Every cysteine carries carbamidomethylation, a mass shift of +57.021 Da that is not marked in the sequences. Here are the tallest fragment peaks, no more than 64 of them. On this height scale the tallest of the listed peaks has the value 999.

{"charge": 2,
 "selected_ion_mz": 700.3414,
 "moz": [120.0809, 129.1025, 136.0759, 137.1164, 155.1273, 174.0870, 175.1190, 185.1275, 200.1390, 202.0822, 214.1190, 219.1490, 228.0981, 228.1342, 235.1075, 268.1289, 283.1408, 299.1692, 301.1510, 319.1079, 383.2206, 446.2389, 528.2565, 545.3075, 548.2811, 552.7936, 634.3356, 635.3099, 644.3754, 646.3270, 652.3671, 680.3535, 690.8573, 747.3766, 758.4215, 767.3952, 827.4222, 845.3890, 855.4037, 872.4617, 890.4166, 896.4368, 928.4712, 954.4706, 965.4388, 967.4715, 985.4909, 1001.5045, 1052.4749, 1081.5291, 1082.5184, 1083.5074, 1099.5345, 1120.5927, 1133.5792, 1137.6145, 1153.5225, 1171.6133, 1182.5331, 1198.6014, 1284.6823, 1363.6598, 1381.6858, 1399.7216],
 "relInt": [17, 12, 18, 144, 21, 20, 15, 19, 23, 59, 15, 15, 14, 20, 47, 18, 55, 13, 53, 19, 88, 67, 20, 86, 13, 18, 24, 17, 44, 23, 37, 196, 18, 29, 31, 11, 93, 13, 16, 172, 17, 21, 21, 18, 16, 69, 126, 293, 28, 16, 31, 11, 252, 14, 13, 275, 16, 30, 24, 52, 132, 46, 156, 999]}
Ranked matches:
  NSVNGTFPAEPMK[Label:13C(6)15N(2)] | 0.99
Calculated monoisotopic mass: 1398.6693 Da; Mass error: -0.8 ppm; Intensity explained: 28%; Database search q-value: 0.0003; Precursor neutral mass: 1398.668 Da
Annotated peaks: imm. F = 120.0809; y1-H2O = 137.1164; y1 = 155.1273; a2 = 174.0870; b2 = 202.0822; b3-H2O = 283.1408; b3 = 301.1510; y3 = 383.2206; y6 = 680.3535; y7 = 827.4222; y8 = 928.4712; y9 = 985.4909; y10-H2O = 1081.5291; y10 = 1099.5345; y11 = 1198.6014

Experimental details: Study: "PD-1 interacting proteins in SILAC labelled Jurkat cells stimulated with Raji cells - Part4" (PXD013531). The sample material stems from Homo sapiens. The sample: strain: Jurkat T cells with heavy-labelled Raji B cells; material: PD-1-OST affinity-purified complexes from cell lysate; extract: Strep-Tactin affinity purification. Protease for the digest: trypsin. Mass spectrometer used: Orbitrap Fusion Lumos. Where isotope peaks gave a fragment's charge, it was converted to its singly charged m/z.